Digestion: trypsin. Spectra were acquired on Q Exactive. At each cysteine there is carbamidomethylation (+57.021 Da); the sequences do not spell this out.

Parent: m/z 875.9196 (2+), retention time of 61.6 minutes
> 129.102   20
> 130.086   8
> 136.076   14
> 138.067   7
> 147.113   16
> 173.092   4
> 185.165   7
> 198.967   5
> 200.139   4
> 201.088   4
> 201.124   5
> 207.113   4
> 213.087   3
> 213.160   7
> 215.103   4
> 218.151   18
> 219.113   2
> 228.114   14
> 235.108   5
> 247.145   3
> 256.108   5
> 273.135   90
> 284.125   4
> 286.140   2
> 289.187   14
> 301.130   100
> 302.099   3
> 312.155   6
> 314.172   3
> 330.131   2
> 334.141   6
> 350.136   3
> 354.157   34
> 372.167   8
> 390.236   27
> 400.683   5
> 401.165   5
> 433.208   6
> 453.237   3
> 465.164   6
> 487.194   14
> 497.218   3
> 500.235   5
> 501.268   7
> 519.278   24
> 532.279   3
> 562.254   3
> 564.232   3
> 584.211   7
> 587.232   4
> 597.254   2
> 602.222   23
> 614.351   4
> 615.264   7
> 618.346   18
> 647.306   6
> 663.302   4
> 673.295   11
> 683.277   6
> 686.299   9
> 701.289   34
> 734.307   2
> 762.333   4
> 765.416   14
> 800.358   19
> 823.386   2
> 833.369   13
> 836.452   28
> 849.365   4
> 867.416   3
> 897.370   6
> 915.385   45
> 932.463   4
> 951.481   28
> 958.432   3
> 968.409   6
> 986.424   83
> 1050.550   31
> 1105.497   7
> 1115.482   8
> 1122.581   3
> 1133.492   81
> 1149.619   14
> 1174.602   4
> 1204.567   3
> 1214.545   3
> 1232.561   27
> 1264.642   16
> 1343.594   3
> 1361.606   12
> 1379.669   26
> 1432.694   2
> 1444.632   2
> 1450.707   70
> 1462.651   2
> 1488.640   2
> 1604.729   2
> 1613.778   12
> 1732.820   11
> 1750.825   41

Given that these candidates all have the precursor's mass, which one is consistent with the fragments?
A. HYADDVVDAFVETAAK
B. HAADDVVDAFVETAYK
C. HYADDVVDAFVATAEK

A. Matched b and y ions stand at 28 for A, 3 for B and 23 for C.

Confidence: very strong, 99%
Peak annotations:
y1 147.11
y2 218.15
y3 289.19
y4 390.24
y5 519.28
y6 618.35
y7 765.42
y8 836.45
y9 951.48
y10 1050.55
y11 1149.62
y12 1264.64
y13 1379.67
y14 1450.71
y15 1613.78
b2 301.13
b3 372.17
b4 487.19
b5 602.22
b6 701.29
b7 800.36
b8 915.39
b9 986.42
b10 1133.49
b11 1232.56
b12 1361.61
b13 1462.65
b15 1604.73
y1-H2O 129.10
y1-NH3 130.09
y2-H2O 200.14
y2-NH3 201.12
y5-H2O 501.27
y14-H2O 1432.69
b3-H2O 354.16
b5-H2O 584.21
b6-H2O 683.28
b8-H2O 897.37
b9-H2O 968.41
b10-H2O 1115.48
b11-H2O 1214.55
b12-H2O 1343.59
b13-H2O 1444.63
a2 273.14
a6 673.30
a9 958.43
a10 1105.50
a11 1204.57
precursor 1750.83
TA internal 173.09
YA-CO internal 207.11
DV internal 215.10
AF internal 219.11
YA internal 235.11
FV internal 247.15
VDA internal 286.14
ADD internal 302.10
DVV internal 314.17
DDV internal 330.13
DAF internal 334.14
YAD internal 350.14
ADDV internal 401.17
VDAF internal 433.21
YADD internal 465.16
imm(Y) 136.08